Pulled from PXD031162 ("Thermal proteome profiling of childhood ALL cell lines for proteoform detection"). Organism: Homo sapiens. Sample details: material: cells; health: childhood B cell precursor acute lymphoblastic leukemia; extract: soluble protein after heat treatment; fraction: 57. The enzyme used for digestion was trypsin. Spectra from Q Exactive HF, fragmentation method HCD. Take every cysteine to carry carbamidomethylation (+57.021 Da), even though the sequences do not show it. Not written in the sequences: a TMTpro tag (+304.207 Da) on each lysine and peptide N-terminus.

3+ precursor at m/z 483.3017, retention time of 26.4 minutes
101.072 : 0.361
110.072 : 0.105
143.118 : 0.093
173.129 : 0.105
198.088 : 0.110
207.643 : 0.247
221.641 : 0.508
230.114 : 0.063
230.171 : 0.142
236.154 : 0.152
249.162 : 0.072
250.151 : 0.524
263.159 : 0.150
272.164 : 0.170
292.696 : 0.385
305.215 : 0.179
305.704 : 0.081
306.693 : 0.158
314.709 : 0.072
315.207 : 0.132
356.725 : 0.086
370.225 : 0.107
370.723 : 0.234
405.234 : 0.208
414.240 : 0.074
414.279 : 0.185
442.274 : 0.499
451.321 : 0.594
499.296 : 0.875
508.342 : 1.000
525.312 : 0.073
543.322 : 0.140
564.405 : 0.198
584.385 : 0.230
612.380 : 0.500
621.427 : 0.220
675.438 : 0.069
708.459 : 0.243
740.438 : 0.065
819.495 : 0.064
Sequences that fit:
1. HGLQSLGK (99%)
PTMs: only the fixed ones
Molecular formula: C52[13C]14H112N14[15N]4O17
Monoisotopic mass: 1446.8804 Da
Bond coverage: 7 of 7
Residues the ladder does not order: none
Fragment matches: 508.342 (y(2)), 499.296 (b(2)), 451.321 (y(1)), 250.151 (b(2)++), 221.641 (b(1)++), 612.380 (b(3)), 442.274 (b(1)), 101.072 (imm. Q), 708.459 (y(4)), 370.723 (b(4)++), 584.385 (a(3)), 621.427 (y(3)), 405.234 (b(5)-H2O++), 414.279 (a(1)), 305.215 (whole tag), 306.693 (b(3)++), 110.072 (imm. H), 414.240 (b(5)++), 740.438 (b(4)), 819.495 (y(5)-NH3)